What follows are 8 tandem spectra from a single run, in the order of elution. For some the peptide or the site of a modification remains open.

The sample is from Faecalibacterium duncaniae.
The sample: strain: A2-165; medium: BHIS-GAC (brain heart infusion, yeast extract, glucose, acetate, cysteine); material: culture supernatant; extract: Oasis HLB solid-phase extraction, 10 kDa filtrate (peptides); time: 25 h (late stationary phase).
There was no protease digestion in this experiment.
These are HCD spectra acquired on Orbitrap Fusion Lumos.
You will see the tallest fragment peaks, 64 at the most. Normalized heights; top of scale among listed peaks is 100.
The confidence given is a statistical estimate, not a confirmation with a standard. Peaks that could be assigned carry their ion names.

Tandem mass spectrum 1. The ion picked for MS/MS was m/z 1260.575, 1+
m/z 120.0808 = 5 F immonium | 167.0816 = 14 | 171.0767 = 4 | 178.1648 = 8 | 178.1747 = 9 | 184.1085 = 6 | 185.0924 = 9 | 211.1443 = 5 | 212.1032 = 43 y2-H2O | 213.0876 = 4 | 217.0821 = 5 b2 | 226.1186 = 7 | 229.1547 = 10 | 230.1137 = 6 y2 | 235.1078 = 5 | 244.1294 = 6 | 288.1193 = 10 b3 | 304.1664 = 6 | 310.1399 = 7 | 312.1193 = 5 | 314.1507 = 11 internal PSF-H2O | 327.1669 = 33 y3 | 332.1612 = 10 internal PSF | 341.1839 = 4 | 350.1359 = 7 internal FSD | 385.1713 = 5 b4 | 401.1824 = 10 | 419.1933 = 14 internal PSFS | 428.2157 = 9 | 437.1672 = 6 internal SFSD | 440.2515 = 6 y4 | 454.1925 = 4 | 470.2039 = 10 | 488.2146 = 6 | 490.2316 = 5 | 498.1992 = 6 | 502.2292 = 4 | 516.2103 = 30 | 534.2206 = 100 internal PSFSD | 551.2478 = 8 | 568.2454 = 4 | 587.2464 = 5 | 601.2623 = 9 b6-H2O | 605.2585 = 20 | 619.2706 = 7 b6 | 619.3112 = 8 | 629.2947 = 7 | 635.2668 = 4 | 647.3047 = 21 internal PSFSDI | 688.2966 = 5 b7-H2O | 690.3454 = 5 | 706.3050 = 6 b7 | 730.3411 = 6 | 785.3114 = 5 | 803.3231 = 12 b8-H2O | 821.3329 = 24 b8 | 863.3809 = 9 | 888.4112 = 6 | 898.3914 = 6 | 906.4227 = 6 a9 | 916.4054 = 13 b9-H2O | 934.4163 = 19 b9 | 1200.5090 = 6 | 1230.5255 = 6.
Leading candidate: TDAPSFSDIPNP (prob. 0.99)
Bonds covered: 8 of 11; Organism: Bos taurus; Precursor neutral mass: 1259.568 Da

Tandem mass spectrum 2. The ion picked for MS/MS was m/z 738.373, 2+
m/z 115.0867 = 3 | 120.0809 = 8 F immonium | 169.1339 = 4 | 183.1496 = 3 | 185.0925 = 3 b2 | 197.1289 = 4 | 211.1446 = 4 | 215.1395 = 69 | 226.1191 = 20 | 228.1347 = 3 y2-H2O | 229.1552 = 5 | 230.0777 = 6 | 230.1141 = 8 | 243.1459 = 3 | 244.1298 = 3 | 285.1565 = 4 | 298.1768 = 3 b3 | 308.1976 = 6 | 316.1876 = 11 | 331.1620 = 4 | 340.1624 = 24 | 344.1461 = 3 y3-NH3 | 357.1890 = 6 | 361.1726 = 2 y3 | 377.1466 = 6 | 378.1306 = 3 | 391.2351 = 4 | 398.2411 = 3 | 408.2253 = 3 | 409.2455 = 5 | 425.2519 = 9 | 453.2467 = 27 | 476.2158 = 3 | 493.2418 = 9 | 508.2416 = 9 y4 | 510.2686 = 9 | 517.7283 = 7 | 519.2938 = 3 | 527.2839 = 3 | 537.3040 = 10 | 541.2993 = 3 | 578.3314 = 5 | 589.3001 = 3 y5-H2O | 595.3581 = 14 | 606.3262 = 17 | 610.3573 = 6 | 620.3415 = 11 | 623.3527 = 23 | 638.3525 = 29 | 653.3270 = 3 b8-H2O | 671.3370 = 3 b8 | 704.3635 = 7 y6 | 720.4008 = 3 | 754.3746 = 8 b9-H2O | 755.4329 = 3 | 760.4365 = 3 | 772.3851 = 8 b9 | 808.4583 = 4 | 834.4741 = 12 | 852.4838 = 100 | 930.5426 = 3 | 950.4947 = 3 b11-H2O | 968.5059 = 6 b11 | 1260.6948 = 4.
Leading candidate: PSISASGATPVFDNL (prob. 0.90)
Bonds covered: 6 of 14; Organism: Sus scrofa; Precursor neutral mass: 1474.731 Da

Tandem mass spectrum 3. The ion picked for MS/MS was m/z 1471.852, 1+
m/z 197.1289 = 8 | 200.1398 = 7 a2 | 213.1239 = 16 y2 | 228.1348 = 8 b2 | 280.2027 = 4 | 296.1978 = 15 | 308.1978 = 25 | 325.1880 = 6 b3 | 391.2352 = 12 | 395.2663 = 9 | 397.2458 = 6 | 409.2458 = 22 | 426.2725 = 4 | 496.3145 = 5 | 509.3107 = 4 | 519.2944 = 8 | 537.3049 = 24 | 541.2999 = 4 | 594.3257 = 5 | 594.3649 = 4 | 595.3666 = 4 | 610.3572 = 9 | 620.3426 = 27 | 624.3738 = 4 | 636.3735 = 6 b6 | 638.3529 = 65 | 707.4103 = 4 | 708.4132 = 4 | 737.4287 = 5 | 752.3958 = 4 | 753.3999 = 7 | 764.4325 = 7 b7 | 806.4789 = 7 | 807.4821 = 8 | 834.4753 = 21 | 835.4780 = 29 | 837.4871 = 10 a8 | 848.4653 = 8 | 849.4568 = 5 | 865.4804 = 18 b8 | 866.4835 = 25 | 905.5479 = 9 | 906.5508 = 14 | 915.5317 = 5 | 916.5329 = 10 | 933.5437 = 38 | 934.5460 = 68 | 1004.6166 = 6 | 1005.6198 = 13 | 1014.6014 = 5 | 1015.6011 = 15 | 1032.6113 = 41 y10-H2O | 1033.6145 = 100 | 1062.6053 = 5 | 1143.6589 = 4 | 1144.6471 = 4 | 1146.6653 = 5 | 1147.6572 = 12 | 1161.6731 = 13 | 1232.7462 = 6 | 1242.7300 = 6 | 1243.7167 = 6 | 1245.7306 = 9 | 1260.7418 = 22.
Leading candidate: NIPPLTQTPVVVPP (prob. 0.90)
Bonds covered: 6 of 13; Organism: Bos taurus; Precursor neutral mass: 1470.845 Da

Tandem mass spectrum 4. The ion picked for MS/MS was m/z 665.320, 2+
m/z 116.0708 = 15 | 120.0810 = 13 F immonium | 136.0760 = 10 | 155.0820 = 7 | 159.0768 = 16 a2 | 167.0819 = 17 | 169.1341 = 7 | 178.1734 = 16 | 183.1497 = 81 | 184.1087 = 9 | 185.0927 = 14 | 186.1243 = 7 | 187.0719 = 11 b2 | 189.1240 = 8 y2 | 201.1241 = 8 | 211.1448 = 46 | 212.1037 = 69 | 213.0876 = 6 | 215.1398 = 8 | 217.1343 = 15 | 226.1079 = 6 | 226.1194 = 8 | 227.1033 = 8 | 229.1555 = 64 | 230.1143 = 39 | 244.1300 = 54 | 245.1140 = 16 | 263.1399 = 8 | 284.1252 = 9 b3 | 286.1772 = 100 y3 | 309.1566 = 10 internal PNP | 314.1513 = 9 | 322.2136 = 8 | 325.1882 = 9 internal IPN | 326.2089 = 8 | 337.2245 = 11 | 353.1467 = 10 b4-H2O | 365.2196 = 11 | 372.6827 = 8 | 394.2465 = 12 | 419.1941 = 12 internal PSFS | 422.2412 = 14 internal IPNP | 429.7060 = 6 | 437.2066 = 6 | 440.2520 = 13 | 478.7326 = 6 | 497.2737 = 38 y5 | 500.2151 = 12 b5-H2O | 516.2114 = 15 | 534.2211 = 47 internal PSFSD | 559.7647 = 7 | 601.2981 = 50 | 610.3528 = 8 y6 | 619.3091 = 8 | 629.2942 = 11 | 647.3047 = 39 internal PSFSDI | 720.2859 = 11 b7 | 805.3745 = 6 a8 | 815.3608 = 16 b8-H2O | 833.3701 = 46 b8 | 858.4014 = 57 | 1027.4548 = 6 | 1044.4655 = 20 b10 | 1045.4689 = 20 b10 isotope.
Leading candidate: DAPSFSDIPNPIG (prob. 0.99)
Bonds covered: 6 of 12; Organism: Bos taurus; Precursor neutral mass: 1328.625 Da

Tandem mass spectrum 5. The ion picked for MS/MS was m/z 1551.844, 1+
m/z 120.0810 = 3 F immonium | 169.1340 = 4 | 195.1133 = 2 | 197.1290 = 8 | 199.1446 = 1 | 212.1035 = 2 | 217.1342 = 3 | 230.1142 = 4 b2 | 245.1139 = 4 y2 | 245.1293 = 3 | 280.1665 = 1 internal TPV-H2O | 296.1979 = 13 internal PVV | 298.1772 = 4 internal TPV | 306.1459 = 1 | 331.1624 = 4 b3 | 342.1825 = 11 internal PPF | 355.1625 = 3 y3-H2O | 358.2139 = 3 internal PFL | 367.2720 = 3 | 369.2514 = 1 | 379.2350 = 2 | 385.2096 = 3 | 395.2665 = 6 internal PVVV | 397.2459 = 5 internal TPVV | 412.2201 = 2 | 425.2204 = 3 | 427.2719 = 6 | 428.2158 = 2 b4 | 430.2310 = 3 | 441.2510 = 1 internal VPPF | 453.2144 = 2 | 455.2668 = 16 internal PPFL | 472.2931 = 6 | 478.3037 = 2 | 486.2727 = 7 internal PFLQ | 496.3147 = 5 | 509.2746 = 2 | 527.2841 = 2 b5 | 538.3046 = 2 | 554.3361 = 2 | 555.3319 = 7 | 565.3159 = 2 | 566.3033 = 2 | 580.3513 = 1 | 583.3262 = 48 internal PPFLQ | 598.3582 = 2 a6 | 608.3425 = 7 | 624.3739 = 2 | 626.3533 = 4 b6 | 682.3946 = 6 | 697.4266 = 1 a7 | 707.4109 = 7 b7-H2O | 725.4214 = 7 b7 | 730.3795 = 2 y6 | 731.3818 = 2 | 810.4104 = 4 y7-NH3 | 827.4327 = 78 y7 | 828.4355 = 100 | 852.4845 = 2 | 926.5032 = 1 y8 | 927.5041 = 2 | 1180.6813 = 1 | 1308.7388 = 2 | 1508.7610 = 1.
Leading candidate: TQTPVVVPPFLQPE (prob. 0.99)
Bonds covered: 8 of 13; Organism: Bos taurus; Precursor neutral mass: 1550.837 Da

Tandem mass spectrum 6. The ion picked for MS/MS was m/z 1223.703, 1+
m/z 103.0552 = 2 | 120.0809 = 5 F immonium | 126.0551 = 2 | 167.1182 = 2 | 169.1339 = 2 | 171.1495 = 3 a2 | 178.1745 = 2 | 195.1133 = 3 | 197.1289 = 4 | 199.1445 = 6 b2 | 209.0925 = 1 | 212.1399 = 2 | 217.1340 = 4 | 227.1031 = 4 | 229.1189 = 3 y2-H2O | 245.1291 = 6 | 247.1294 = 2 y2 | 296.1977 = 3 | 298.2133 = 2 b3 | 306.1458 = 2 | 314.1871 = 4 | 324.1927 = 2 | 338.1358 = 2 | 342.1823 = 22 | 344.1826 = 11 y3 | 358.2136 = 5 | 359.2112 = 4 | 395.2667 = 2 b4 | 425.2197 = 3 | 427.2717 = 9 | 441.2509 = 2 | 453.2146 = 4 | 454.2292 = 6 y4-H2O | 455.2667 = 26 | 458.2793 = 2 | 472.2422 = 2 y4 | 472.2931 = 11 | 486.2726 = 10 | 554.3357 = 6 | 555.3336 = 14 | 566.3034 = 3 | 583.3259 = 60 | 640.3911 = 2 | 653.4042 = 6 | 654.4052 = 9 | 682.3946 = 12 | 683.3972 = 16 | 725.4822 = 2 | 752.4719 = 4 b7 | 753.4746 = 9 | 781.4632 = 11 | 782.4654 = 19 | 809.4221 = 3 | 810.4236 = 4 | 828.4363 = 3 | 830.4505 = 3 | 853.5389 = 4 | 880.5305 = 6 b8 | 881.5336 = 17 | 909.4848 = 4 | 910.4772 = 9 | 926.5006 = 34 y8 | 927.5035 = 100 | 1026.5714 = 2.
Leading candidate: VVVPPFLQPEV (prob. 0.90)
Bonds covered: 6 of 10; Organism: Bos taurus; Precursor neutral mass: 1222.696 Da

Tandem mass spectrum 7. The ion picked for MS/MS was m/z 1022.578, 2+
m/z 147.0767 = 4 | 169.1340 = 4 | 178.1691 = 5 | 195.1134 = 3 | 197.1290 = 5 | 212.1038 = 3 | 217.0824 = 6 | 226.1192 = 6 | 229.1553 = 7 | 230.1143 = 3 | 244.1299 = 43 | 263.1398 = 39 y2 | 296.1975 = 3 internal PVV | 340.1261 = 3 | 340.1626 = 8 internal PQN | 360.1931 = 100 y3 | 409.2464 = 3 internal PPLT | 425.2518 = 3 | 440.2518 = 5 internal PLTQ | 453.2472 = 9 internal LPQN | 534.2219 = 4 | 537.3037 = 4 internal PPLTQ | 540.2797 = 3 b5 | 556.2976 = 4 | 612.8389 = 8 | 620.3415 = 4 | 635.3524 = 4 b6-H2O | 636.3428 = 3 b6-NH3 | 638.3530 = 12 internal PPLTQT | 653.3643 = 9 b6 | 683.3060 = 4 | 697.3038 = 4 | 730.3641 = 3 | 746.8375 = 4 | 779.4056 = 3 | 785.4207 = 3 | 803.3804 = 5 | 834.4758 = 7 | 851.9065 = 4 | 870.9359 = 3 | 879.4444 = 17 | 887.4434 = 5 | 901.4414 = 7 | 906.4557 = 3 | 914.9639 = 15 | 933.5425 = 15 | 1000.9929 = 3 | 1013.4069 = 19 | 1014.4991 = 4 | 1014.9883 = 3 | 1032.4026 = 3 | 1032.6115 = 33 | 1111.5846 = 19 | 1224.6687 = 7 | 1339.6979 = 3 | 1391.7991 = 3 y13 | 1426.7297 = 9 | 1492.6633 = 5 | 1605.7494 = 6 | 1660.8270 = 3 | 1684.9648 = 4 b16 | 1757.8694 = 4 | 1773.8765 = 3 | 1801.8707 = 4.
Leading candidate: SLPQNIPPLTQTPVVVPPF (prob. 0.60)
Precursor neutral mass: 2043.141 Da

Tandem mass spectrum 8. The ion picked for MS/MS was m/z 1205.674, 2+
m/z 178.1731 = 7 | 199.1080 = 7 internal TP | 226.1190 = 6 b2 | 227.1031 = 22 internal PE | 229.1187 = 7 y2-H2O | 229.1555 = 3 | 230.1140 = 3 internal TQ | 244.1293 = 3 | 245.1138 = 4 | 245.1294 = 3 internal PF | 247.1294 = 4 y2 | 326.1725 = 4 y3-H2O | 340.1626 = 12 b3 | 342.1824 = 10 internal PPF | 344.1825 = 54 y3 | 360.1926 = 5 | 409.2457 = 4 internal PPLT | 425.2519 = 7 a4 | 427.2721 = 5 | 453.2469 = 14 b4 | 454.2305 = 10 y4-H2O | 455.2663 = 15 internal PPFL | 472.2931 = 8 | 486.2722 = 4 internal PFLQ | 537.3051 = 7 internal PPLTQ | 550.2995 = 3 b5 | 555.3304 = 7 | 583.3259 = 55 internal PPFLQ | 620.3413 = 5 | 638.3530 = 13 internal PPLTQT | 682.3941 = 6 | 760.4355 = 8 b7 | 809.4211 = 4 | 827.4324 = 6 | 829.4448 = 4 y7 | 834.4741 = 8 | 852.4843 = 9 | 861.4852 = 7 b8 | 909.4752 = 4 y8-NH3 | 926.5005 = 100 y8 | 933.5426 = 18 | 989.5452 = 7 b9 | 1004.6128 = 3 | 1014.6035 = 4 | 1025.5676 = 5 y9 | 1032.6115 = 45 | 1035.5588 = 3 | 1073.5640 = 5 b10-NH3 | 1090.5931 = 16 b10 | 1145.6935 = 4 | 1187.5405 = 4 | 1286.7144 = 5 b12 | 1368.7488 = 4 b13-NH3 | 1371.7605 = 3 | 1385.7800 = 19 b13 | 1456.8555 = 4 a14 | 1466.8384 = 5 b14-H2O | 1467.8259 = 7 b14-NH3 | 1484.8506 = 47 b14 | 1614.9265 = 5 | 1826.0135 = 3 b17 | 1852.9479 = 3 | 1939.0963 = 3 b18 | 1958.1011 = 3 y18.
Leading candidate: PQNIPPLTQTPVVVPPFLQPEV (prob. 0.99)
Bonds covered: 16 of 21; Organism: Bos taurus; Precursor neutral mass: 2409.333 Da